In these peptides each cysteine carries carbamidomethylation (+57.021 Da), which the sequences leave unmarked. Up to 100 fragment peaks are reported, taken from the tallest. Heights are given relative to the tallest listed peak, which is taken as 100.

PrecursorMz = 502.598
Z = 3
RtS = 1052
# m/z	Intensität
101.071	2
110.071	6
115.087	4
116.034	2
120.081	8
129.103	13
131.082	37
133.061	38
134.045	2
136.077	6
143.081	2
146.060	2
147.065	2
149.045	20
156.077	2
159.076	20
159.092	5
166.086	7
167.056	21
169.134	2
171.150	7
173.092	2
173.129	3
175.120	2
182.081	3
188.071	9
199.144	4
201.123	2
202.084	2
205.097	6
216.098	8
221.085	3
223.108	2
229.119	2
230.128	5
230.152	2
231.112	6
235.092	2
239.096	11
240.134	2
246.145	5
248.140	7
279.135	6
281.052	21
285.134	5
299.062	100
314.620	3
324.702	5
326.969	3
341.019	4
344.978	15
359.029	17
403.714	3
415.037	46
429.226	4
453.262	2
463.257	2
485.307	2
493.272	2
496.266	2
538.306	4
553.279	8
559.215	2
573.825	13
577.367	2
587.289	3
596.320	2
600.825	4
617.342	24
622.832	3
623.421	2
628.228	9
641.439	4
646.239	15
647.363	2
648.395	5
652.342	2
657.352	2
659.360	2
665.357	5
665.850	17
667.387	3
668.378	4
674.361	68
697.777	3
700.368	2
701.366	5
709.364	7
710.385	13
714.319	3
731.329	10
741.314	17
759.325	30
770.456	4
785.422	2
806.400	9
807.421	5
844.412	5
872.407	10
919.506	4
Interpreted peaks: 166.086 is y1 +F, 223.108 is y2 +G, 553.279 is y5 +SRS, 652.342 is y6 +V, 709.364 is y7 +G, 403.714 is y8²⁺ +P, 919.506 is y9 +L, 538.306 is y10²⁺ +R, 573.825 is y11²⁺ +A, 617.342 is y12²⁺ +S, 674.361 is y13²⁺ +N, 159.076 is b2 +SA, 587.289 is b6, 700.368 is b7 +L, 205.097 is y2-H2O, 665.357 is y13-H2O²⁺, 665.850 is y13-NH3²⁺, 701.366 is y14-NH3²⁺, 131.082 is a2, 120.081 is immonium F
Sequence: SANSARLPGVSRSGF
ID confidence: 99%
Chemical formula: C63H104N22O21; Matched intensity: 28%; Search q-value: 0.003

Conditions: Species sampled: Homo sapiens. Hypotonic sperm lysis, reduction/alkylation, HCl acid extraction and TCA precipitation of protamines; SDS-PAGE protamine 1/2 bands digested with trypsin, chymotrypsin or elastase; nanoLC C18 30 min gradient, Orbitrap Fusion Lumos data-dependent MS/MS. The digesting enzyme was chymotrypsin. For these measurements the instrument was Orbitrap Fusion Lumos.